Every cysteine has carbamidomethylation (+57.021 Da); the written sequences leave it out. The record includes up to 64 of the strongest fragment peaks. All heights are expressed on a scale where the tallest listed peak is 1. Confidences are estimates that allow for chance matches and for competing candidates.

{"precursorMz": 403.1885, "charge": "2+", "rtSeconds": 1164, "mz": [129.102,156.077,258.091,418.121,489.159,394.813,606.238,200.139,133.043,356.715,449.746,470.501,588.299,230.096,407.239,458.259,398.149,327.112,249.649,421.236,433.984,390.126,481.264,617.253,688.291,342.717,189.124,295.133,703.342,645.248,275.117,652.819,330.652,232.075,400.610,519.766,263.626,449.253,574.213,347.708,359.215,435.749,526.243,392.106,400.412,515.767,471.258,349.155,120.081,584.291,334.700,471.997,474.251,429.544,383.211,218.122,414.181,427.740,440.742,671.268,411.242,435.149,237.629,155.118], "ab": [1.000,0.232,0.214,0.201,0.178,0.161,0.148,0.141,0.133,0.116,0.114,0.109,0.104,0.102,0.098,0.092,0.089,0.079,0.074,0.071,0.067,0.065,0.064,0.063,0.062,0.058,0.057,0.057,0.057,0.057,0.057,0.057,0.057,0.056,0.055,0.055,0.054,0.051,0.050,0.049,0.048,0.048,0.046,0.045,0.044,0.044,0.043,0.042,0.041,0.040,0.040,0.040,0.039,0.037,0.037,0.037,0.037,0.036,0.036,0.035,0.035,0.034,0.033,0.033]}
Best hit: AKPCCAV
Chance of being right: 50%
Peak labels: 133.043 imm(C(cam)), 189.124 y2, 200.139 b2, 349.155 y3, 606.238 y5, 617.253 b5, 671.268 b6-NH3, 688.291 b6

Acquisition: Peptides were produced with Asp-N as the protease. Setup: Orbitrap Exploris 480, HCD.